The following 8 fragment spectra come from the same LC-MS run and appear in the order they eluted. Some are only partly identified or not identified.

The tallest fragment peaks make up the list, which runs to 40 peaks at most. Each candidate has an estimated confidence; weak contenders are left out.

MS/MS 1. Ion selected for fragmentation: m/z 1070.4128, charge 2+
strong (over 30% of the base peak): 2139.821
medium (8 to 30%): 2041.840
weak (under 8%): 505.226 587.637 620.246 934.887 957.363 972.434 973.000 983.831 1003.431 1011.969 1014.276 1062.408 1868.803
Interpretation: VQAMQIS(ph)S(ph)EKEEDDNEK, 0.60
Fragment annotation:
505.226	y4
620.246	y5
2139.821	precursor

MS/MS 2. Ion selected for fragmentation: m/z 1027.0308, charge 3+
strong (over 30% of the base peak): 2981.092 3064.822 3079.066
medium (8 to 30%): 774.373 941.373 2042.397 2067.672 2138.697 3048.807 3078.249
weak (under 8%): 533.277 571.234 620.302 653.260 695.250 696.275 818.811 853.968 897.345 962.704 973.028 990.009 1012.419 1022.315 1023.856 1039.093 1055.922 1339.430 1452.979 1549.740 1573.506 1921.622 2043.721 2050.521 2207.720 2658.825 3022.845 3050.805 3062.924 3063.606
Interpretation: HDY(ph)DDSSEEQSAEDSYEAS(ph)PGSETQR, 0.75; else HDYDDS(ph)SEEQSAEDSYEAS(ph)PGSETQR, 0.05
Too few site-determining ions to place the modification firmly.
Fragment annotation (first sequence):
533.277	y4
571.234	y10++
620.302	y5
696.275	y12++
774.373	y7
897.345	y16++
941.373	y8
1012.419	y9
1452.979	b25++
1573.506	b13
1921.622	b16-NH3
2067.672	b17
2138.697	b18
2207.720	b19-H3PO4
2658.825	b23-NH3
3079.066	precursor

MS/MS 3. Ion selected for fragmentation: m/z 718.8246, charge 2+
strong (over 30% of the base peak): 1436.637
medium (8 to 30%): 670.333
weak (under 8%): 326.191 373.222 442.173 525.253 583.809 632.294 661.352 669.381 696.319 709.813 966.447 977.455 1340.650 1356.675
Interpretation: (ac)-MNTAPSRPS(ph)PTR, 0.75; else (ac)-MNTAPS(ph)RPSPTR, 0.10
Too few site-determining ions to place the modification firmly.
Fragment annotation (first sequence):
373.222	y3
442.173	b4-H2O
632.294	y11++
709.813	precursor-H2O++
966.447	b9-H3PO4
977.455	y8
1436.637	precursor

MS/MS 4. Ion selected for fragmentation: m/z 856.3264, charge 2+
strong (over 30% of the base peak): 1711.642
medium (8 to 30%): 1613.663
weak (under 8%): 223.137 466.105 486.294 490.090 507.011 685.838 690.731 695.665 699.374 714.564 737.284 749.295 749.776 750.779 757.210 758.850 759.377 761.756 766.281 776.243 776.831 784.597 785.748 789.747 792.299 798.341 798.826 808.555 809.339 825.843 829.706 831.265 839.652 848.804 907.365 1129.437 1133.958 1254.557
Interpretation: RSC(cam)FES(ph)S(ph)PDPELK, 0.35; else RS(ph)C(cam)FESS(ph)PDPELK, 0.25
Too few site-determining ions to place the modification firmly.
Fragment annotation (first sequence):
486.294	y4
749.295	b6-H3PO4
1711.642	precursor

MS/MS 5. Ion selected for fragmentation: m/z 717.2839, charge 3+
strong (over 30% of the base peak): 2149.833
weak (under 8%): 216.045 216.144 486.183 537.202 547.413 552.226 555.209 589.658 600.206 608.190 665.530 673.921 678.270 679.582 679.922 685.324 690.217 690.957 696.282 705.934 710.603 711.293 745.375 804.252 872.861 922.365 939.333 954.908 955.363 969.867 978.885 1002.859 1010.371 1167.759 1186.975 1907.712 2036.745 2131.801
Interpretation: LEY(ph)NYNSHNVY(ph)IM(ox)ADK, 0.30; else LEY(ph)NY(ph)NSHNVYIM(ox)ADK, 0.25
Too few site-determining ions to place the modification firmly.
Fragment annotation (first sequence):
600.206	b4
711.293	precursor-H2O+++
1010.371	y15-NH3++
1907.712	y14
2036.745	y15
2149.833	precursor

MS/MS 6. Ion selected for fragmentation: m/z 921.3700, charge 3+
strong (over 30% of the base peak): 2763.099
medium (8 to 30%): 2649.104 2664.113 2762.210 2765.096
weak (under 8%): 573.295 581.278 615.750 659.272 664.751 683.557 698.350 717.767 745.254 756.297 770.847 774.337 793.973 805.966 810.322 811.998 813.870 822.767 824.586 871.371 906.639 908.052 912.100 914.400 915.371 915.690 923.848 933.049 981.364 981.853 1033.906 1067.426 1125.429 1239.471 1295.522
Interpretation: RQPMPS(ph)PSEGSLSS(ph)GGMDQGSDAPAR, 0.15; else RQPMPSPS(ph)EGSLSS(ph)GGMDQGSDAPAR, 0.05; else RQPMPS(ph)PSEGSLS(ph)SGGMDQGSDAPAR, 0.05; else RQPMPS(ph)PSEGSLSSGGMDQGS(ph)DAPAR, 0.05
Too few site-determining ions to place the modification firmly.
Fragment annotation (first sequence):
664.751	y13++
756.297	y15-NH3++
915.371	precursor-H2O+++
915.690	precursor-NH3+++
923.848	b17++
981.364	b18++
1125.429	y22++
1239.471	y24++

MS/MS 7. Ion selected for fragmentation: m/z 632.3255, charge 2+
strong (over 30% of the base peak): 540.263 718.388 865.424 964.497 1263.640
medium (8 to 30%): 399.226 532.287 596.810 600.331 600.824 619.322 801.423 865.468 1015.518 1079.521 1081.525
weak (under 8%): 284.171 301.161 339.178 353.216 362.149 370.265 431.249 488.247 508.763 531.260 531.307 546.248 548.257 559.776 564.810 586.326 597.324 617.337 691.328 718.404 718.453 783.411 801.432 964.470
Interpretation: ALDVM(ox)VSTFHK, 0.99
PTMs: oxidation on M5 | Mass error: +2.8 ppm
Fragment annotation:
284.171	y2
301.161	y5-H2O++
399.226	b4
531.260	y9-H2O++
532.287	y4
540.263	y9++
564.810	y10-CH4SO++
596.810	y10++
619.322	y5
718.388	y6
801.423	y7-CH4SO
865.424	y7
964.497	y8
1015.518	y9-CH4SO
1079.521	y9
1263.640	precursor

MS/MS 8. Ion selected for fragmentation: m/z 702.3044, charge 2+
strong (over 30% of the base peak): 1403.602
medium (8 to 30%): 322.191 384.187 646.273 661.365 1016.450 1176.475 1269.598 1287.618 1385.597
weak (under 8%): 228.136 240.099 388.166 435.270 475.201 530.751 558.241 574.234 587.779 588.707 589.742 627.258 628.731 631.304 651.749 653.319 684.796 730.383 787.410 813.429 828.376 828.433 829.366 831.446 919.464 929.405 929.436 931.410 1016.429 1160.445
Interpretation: LNC(cam)STS(ph)PEIFR, 0.99
PTMs: carbamidomethylation on C3 and phosphorylation on S6 | Mass error: -0.7 ppm
Fragment annotation:
228.136	b2
322.191	y2
388.166	b3
435.270	y3
475.201	b4
558.241	b5-H2O
653.319	precursor-H3PO4++
661.365	y5
730.383	y6-H3PO4
828.376	y6
831.446	y7-H3PO4
929.405	y7
1016.450	y8
1176.475	y9
1403.602	precursor

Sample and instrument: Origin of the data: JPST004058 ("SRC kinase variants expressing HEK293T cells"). The material is from Homo sapiens. Recorded for this sample: strain: HEK293T; material: cell lysate; extract: TiO2 phosphopeptide enrichment. Digestion of the proteins employed trypsin.